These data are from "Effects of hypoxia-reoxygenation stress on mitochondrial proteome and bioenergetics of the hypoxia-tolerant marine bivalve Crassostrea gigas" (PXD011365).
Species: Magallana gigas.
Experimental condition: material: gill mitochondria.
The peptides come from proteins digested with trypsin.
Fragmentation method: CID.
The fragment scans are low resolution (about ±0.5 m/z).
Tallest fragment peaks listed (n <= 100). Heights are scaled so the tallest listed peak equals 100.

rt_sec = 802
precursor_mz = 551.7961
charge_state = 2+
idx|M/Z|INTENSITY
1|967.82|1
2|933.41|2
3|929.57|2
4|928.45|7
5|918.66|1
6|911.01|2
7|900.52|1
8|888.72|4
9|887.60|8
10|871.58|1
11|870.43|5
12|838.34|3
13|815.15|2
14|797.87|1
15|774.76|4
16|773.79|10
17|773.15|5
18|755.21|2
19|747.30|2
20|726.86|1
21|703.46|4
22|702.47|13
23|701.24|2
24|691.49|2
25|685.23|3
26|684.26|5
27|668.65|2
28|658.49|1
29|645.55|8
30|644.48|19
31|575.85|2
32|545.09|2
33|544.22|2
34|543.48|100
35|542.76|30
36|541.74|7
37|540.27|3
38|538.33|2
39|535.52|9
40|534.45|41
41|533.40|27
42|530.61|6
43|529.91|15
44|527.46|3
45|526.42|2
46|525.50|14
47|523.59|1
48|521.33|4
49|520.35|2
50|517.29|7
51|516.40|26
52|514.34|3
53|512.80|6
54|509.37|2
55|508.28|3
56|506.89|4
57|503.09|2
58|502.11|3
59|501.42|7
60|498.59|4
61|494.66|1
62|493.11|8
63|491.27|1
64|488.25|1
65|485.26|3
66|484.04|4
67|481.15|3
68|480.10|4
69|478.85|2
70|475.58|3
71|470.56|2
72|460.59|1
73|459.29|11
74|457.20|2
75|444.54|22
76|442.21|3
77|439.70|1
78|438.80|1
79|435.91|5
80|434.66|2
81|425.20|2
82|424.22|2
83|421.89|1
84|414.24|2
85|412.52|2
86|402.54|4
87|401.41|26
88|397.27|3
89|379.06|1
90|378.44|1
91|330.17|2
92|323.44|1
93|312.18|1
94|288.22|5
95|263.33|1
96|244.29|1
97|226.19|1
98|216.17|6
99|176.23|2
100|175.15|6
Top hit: TNNEKDLIR
Conf.: 99%
Formula: C45H79N15O17
Theoretical neutral mass: 1101.5778 Da
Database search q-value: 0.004
Precursor neutral mass: 1101.578 Da
Residues the ladder does not order: T1-N2, N3-E4
Assignments: 175.15 = y1, 288.22 = y2, 401.41 = y3, 516.40 = y4, 644.48 = y5, 887.60 = y7, 444.54 = y7++, 216.17 = b2, 459.29 = b4, 702.47 = b6, 442.21 = b4-NH3, 542.76 = precursor-H2O++, 402.54 = y3 13C, 517.29 = y4 13C, 645.55 = y5 13C, 703.46 = b6 13C, 888.72 = y7 13C